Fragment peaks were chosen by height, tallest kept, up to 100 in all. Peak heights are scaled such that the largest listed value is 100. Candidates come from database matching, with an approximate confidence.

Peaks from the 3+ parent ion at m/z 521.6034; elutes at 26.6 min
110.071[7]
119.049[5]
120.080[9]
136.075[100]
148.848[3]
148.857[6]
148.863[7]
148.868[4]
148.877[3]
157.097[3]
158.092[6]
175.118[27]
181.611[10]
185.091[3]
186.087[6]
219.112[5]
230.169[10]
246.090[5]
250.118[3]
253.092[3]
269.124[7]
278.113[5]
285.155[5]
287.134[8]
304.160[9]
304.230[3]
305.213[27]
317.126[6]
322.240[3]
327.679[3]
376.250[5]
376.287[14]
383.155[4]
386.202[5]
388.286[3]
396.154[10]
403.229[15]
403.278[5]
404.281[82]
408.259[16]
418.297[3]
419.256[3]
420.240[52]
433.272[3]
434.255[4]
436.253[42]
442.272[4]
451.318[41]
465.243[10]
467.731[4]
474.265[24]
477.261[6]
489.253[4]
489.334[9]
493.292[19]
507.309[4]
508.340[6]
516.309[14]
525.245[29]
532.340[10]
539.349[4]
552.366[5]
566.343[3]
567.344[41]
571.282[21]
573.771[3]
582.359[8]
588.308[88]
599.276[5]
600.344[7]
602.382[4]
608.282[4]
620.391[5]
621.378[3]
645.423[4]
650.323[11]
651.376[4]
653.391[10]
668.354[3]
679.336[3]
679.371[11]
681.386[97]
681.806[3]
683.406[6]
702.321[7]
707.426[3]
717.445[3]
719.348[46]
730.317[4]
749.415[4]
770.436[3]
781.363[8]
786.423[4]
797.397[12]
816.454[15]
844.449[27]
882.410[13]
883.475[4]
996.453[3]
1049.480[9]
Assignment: [+304.2071]-VYNYMNAVER
Confidence in the match: very high, 99%
Alternative assignments: -
Formula: C63[13C]7H108N16[15N]2O20S | Calculated monoisotopic mass: 1561.7884 Da | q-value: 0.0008 | Observed mass: 1561.788 Da | Order taken from the database: none
Peak identities:
- Imm-Y, 136.075
- b3, 681.386
- y5, 588.308
- b1, 404.281
- y6, 719.348
- b2, 567.344
- y1, 175.118
- cleaved tag, 305.213
- b4, 844.449
- y4, 474.265
- y5-NH3, 571.282
- y3, 403.229
- a4, 816.454
- a1, 376.287
- y7, 882.410
- a3, 653.391
- y2, 304.160
- y2-NH3, 287.134
- y6-NH3, 702.321
- int. MNA, 317.126
- y1-NH3, 158.092
- int. NA, 186.087
- int. NAV, 285.155
- int. YN, 278.113
- int. MN, 246.090
- y3-NH3, 386.202
- a2, 539.349
- int. YN-CO, 250.118
- y8, 996.453

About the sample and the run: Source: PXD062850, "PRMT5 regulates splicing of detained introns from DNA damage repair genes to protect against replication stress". organism=Homo sapiens. Recorded for this sample: material: Merkel cell carcinoma cells. Protease used: trypsin. Instrument = Orbitrap Eclipse; fragmentation = HCD.